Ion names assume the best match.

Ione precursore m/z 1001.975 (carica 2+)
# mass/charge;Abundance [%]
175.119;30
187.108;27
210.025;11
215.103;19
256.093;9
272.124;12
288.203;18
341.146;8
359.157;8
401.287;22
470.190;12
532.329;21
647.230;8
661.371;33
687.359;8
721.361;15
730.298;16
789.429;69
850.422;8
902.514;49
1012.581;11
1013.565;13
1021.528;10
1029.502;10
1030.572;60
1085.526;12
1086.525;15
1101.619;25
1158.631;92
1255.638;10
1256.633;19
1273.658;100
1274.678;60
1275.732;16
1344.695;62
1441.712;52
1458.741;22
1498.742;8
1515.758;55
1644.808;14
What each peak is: 175.12 y1 | 288.20 y2 | 401.29 y3 | 532.33 y4 | 661.37 y5 | 789.43 y6 | 902.51 y7 | 1030.57 y8 | 1101.62 y9 | 1158.63 y10 | 1273.66 y11 | 1344.70 y12 | 1458.74 y13 | 1515.76 y14 | 1644.81 y15 | 215.10 b2 | 272.12 b3 | 359.16 b4 | 730.30 b8 | 1255.64 y11-H2O | 1256.63 y11-NH3 | 1441.71 y13-NH3 | 721.36 y13-NH3²⁺ | 1498.74 y14-NH3 | 341.15 b4-H2O | 470.19 b5-H2O | 187.11 a2
Candidates:
1) DVGSEGNADGAQIQEMLLR: almost certain, 99%
Mods: none
Matched intensity: 82%
Bond coverage: 17 of 18
Taxon: Homo sapiens
Residues whose order the peaks leave open: D1-V2

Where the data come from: Organism(s): Homo sapiens. Conditions of this sample: material: lung tissue; clinical group: lung adenocarcinoma tumor; method: nanoLC-MS/MS, Q Exactive Plus, data-dependent, label-free. These are HCD spectra.